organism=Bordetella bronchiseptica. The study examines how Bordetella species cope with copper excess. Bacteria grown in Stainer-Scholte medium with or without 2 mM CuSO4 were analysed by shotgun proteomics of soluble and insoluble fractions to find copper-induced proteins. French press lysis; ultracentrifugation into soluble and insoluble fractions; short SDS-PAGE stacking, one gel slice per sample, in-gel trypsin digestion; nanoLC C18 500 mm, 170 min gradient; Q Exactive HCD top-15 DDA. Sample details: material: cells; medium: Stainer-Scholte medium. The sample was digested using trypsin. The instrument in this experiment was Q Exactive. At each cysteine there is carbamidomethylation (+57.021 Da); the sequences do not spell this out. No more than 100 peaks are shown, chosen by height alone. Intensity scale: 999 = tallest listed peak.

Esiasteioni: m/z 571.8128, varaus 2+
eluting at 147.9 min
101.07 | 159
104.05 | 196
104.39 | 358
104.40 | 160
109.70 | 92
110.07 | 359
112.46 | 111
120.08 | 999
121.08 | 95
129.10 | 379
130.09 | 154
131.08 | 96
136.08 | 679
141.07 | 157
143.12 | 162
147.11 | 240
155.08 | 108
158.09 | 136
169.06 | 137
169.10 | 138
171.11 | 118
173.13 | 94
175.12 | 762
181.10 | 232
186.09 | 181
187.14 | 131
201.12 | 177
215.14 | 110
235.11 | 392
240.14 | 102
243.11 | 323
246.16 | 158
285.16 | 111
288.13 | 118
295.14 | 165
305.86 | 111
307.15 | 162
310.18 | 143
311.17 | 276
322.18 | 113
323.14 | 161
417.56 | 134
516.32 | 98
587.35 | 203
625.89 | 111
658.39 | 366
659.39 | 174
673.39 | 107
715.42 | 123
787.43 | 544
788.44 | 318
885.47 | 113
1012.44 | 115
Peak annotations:
| m/z | ion |
|---|---|
| 175.12 | y1 +R |
| 587.35 | y5 |
| 658.39 | y6 +A |
| 787.43 | y7 +E |
| 186.09 | b2 +AN |
| 243.11 | b3 +G |
| 169.06 | b2-NH3 |
| 158.09 | a2 |
| 659.39 | y6 13C |
| 788.44 | y7 13C |
Rank 1: ANGLEAALLDR (0.99)
Mods: none
Calculated mass: 1141.6091 Da
Share of listed intensity explained: 27%
Bond coverage: 6 of 10
Order taken from the database: A1-N2, A7-D10